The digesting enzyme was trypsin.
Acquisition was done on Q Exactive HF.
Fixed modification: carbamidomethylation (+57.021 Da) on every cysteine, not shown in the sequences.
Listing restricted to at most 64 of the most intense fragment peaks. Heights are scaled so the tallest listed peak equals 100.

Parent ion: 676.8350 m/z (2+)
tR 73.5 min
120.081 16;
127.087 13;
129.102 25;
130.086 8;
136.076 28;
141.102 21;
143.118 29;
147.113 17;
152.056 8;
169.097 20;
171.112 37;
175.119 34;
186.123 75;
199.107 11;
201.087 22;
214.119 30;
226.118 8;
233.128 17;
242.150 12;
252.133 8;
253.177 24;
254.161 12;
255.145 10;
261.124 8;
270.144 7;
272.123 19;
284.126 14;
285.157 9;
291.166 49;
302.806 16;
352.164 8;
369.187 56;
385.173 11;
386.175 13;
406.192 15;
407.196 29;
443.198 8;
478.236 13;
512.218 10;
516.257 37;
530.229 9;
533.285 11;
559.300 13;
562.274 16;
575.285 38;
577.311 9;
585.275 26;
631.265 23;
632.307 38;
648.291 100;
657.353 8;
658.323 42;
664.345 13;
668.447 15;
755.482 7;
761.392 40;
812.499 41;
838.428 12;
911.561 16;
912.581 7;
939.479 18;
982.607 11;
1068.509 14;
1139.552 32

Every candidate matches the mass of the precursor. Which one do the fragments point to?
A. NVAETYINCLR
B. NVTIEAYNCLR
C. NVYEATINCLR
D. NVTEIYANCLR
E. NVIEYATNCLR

A; NVAETYINCLR.

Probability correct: 99%
Interpreted peaks:
* 175.12 = y1+
* 562.27 = y4+
* 838.43 = y6+
* 939.48 = y7+
* 1068.51 = y8+
* 1139.55 = y9+
* 214.12 = b2+
* 285.16 = b3+
* 658.32 = y5-NH3+
* 186.12 = a2+
* 136.08 = imm. Y
Probably mixed in: AVAEAVGSPAVIIR, 2+, precursor 676.90. Ions: b2+ 171.11, b3+ 242.15, y6+ 668.45, y7+ 755.48, y8+ 812.50, y10+ 982.61